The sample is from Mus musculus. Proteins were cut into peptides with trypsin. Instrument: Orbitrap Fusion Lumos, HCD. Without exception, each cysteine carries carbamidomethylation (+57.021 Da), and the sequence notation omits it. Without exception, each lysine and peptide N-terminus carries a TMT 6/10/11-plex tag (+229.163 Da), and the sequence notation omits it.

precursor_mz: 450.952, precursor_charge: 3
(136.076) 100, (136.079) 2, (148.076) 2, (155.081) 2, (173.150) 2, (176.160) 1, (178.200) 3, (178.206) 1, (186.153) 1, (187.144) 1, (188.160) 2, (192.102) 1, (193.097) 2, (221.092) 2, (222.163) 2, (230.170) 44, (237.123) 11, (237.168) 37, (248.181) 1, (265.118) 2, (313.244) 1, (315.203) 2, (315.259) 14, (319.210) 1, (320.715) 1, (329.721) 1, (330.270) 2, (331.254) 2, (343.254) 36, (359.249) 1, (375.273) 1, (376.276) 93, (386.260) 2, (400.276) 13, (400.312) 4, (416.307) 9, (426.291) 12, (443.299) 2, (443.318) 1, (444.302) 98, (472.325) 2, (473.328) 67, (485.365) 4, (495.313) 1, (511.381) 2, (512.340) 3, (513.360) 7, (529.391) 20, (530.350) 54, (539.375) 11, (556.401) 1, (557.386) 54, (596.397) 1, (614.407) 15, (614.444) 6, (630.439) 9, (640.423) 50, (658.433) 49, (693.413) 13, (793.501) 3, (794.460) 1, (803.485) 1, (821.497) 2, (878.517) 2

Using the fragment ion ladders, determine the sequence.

Neutral precursor mass: 1349.834 Da, from m/z 450.952 at charge 3+.

We read the y series from the C-terminus, starting from water plus a proton (19.018):
y1 376.276: +357.258 = K(+229.16)
y2 473.328: +97.052 = P
y3 530.350: +57.022 = G
y4 693.413: +163.063 = Y
y5 794.460: +101.047 = T
Going from the last y ion to the whole peptide (MH+): 556.38 = a stretch that the mass alone does not identify

For the b series, read from the N-terminus and start from a proton (1.007):
b1 343.254: +342.247 = L/I with the terminal +229.16
b2 444.302: +101.048 = T
b3 557.386: +113.084 = L/I
b4 658.433: +101.047 = T
b5 821.497: +163.064 = Y
b6 878.517: +57.020 = G
From the last b ion to the whole peptide (MH+, less water): 454.31 = possibly K(+229.16) + P

Peptide matched to the spectrum: LTITYGPK, computed mass 1349.832 Da. Note that the steps do not separate L from I.

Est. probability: 99%
Peak labels: 136.076 -> imm Y, 155.081 -> int GP, 193.097 -> int YG-CO, 221.092 -> int YG, 230.170 -> intact tag, 237.123 -> int TY-CO, 237.168 -> y2(2+), 265.118 -> int TY, 315.259 -> a1, 343.254 -> b1, 359.249 -> y1-NH3, 376.276 -> y1, 416.307 -> a2, 426.291 -> b2-H2O, 444.302 -> b2, 473.328 -> y2, 512.340 -> y3-H2O, 529.391 -> a3, 530.350 -> y3, 539.375 -> b3-H2O, 557.386 -> b3, 630.439 -> a4, 640.423 -> b4-H2O, 658.433 -> b4, 693.413 -> y4, 793.501 -> a5, 794.460 -> y5, 803.485 -> b5-H2O, 821.497 -> b5, 878.517 -> b6